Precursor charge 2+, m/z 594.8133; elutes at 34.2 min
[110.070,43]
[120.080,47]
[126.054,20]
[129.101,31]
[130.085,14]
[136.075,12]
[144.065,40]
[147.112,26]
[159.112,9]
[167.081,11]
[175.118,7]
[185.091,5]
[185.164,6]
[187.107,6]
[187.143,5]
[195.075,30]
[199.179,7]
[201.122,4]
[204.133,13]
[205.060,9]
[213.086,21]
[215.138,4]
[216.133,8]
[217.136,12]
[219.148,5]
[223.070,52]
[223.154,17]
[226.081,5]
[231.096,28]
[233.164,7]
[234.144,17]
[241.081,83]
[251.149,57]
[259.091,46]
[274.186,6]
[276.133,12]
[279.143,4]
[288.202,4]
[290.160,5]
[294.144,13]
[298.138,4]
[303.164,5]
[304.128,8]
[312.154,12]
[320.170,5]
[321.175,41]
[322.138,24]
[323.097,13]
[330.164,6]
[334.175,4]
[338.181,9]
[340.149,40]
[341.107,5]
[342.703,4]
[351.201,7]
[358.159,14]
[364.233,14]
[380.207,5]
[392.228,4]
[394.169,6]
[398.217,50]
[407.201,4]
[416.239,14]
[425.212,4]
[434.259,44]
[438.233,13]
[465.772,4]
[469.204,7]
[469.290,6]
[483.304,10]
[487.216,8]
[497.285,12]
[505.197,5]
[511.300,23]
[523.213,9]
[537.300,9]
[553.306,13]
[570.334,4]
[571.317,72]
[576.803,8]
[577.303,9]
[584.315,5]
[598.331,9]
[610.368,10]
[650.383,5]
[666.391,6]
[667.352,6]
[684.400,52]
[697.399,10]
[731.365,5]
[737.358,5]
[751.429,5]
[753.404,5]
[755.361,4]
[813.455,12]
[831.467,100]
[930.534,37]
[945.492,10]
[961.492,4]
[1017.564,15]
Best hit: (ac)-ESVFLHLSSK
Probability: 90%
Modifications: acetylation on the N-terminus | Elemental formula: C54H85N13O17 | Precursor error: -5.5 ppm | Source protein: Transcription termination factor-like protein (Fjoh_2202, A5FHT9) | Protein positions: 47-56 | Organism: Flavobacterium johnsoniae | Residues the ladder does not order: none
What each peak is: y1 = 147.112 | y2 = 234.144 | y3 = 321.175 | y4 = 434.259 | y5 = 571.317 | y6 = 684.400 | y6^2 = 342.703 | y7 = 831.467 | y7^2 = 416.239 | y8 = 930.534 | y8^2 = 465.772 | y9 = 1017.564 | b2 = 259.091 | b3 = 358.159 | b6 = 755.361 | y1-H2O = 129.101 | y1-NH3 = 130.085 | y2-H2O = 216.133 | y3-H2O = 303.164 | y5-H2O = 553.306 | y6-H2O = 666.391 | y7-H2O = 813.455 | b2-H2O = 241.081 | b3-H2O = 340.149 | b4-H2O = 487.216 | b6-H2O = 737.358 | a1 = 144.065 | a2 = 231.096 | a3 = 330.164 | internal SV-CO = 159.112 | internal SV = 187.107 | internal LS = 201.122 | internal LH-CO = 223.154 | internal LH = 251.149 | internal HLS-H2O = 320.170 | internal SVF = 334.175 | internal HLS = 338.181 | internal LHL = 364.233 | internal FLH = 398.217 | internal HLSS = 425.212 | internal VFLH = 497.285 | internal FLHL = 511.300 | immonium H = 110.070 | immonium F = 120.080

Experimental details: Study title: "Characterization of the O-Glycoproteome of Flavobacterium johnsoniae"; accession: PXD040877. Sampled organism(s): Flavobacterium johnsoniae UW101. Sample conditions: strain: UW101; material: soluble fraction; extract: SDS-PAGE gel bands, trypsin digest. The protein sample was treated with trypsin for digestion. MS used: Orbitrap Fusion Lumos.